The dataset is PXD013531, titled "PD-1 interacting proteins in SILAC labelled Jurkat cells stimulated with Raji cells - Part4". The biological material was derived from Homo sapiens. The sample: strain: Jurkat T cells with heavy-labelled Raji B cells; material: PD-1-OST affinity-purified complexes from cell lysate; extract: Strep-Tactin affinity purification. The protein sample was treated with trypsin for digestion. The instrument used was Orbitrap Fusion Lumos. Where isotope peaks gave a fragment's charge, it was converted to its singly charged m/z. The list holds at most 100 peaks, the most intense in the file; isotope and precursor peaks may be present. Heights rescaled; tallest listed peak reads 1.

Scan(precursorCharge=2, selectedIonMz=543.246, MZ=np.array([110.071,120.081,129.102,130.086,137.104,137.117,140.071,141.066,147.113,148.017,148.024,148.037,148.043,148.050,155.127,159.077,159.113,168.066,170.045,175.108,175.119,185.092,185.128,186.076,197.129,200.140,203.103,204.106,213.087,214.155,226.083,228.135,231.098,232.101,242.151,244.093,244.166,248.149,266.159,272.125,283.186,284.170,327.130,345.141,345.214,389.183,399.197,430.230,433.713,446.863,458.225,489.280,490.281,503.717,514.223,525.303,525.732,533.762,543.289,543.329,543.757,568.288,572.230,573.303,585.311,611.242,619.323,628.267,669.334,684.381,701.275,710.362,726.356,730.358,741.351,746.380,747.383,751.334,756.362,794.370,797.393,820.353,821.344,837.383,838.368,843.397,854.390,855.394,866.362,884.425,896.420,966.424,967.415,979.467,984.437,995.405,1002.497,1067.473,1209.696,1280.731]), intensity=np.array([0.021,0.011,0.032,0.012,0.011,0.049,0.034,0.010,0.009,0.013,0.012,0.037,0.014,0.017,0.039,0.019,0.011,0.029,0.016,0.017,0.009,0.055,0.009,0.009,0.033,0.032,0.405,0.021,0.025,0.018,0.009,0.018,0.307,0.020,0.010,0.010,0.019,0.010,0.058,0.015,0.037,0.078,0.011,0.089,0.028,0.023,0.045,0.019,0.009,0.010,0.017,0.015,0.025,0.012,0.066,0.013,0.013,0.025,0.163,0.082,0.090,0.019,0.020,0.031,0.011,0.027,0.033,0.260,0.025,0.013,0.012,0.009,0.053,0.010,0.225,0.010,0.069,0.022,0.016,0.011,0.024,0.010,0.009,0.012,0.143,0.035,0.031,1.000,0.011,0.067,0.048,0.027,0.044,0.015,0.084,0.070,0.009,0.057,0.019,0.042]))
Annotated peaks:
y1 +K(+8)	155.127
y2 +E	284.170
y3 +D	399.197
y4 +D	514.223
y5 +N	628.267
y6 +L	741.351
y7 +N	855.394
y8 +E	984.437
b2 +TE	231.098
b3 +N	345.141
b4 +L	458.225
y1-18	137.117
y2-18	266.159
y5-17	611.242
y7-18	837.383
y7-17	838.368
y8-18	966.424
y8-17	967.415
b2-18	213.087
b3-18	327.130
a2	203.103
a4	430.230
int NL-28	200.140
int EN-18	226.083
int NL	228.135
int EN	244.093
a2 M+1	204.106
b2 M+1	232.101
Plausible peptides:
  TENLNDDEK(+8) (prob. 0.99)
Monoisotopic mass: 1084.4764 Da
Intensity explained: 63%
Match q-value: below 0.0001
From protein: Plastin-2 (LCP1, P13796)
Taxon: Homo sapiens
Precursor neutral mass: 1084.477 Da
Order taken from the database: none